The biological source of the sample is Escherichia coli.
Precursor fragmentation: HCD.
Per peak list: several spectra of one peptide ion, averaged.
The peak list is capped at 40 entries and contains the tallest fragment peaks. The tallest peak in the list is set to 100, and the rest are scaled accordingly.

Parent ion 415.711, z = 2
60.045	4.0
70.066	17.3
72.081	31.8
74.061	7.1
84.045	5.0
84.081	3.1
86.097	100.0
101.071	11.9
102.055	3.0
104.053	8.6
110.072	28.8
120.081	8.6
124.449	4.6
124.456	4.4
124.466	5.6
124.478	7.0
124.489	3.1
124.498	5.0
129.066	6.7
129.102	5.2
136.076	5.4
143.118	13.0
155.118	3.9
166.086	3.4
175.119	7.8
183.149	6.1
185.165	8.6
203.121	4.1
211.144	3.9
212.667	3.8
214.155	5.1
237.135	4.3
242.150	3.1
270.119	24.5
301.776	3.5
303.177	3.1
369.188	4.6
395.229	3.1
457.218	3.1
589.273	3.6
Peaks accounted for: y2 +HN 270.119 | y3 +V 369.188 | y5 +GY 589.273 | b2 +AG 129.066 | b3 +L 242.150 | a2 101.071 | a3 214.155 | internal-VH 237.135 | internal-GYVH 457.218 | imm(V) 72.081 | imm(L/I) 86.097 | imm(H) 110.072 | imm(Y) 136.076
Interpretation: AGLGYVHN (confident)
Mods: none | Elemental formula: C37H55N11O11 | Backbone bonds with an ion: 4 of 7 | Protein match: Outer membrane protein assembly factor BamA (bamA, P0A940) | Residues: 527-534 | Taxon: Escherichia coli | Order not fixed by the main ion series: A1-G2, G4-Y5, H7-N8